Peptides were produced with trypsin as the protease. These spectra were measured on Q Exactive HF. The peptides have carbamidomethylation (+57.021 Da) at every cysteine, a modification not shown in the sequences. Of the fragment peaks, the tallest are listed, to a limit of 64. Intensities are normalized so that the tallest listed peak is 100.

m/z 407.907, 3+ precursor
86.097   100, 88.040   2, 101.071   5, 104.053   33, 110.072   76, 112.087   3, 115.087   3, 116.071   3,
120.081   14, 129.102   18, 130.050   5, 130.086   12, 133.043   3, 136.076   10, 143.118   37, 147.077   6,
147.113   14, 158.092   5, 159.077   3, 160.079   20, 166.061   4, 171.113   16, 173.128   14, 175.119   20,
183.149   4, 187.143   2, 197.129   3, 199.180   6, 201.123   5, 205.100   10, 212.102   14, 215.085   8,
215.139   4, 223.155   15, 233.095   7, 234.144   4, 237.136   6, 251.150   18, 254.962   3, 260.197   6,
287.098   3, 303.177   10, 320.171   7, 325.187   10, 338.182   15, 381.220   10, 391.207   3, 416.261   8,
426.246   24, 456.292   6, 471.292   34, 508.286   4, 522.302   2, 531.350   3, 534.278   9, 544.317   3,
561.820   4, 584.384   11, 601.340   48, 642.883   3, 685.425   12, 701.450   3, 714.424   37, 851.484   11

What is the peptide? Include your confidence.
VASLHLGQLGAR - almost certain

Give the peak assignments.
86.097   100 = immonium L/I, 88.040   2 = unknown, 101.071   5 = immonium Q, 104.053   33 = unknown, 110.072   76 = immonium H, 112.087   3 = immonium R-NH3, 115.087   3 = unknown, 116.071   3 = unknown,
120.081   14 = unknown, 129.102   18 = unknown, 130.050   5 = unknown, 130.086   12 = unknown, 133.043   3 = unknown, 136.076   10 = unknown, 143.118   37 = a2, 147.077   6 = unknown,
147.113   14 = unknown, 158.092   5 = y1-NH3, 159.077   3 = AS internal, 160.079   20 = unknown, 166.061   4 = unknown, 171.113   16 = b2, 173.128   14 = SL-CO internal, 175.119   20 = y1,
183.149   4 = unknown, 187.143   2 = unknown, 197.129   3 = unknown, 199.180   6 = unknown, 201.123   5 = SL internal, 205.100   10 = unknown, 212.102   14 = unknown, 215.085   8 = unknown,
215.139   4 = unknown, 223.155   15 = LH-CO internal, 233.095   7 = unknown, 234.144   4 = unknown, 237.136   6 = unknown, 251.150   18 = LH internal, 254.962   3 = unknown, 260.197   6 = unknown,
287.098   3 = unknown, 303.177   10 = y3, 320.171   7 = SLH-H2O internal, 325.187   10 = unknown, 338.182   15 = SLH internal, 381.220   10 = unknown, 391.207   3 = unknown, 416.261   8 = y4,
426.246   24 = y8^2, 456.292   6 = unknown, 471.292   34 = unknown, 508.286   4 = b5, 522.302   2 = unknown, 531.350   3 = unknown, 534.278   9 = unknown, 544.317   3 = y5,
561.820   4 = y11^2, 584.384   11 = unknown, 601.340   48 = y6, 642.883   3 = unknown, 685.425   12 = unknown, 701.450   3 = unknown, 714.424   37 = y7, 851.484   11 = y8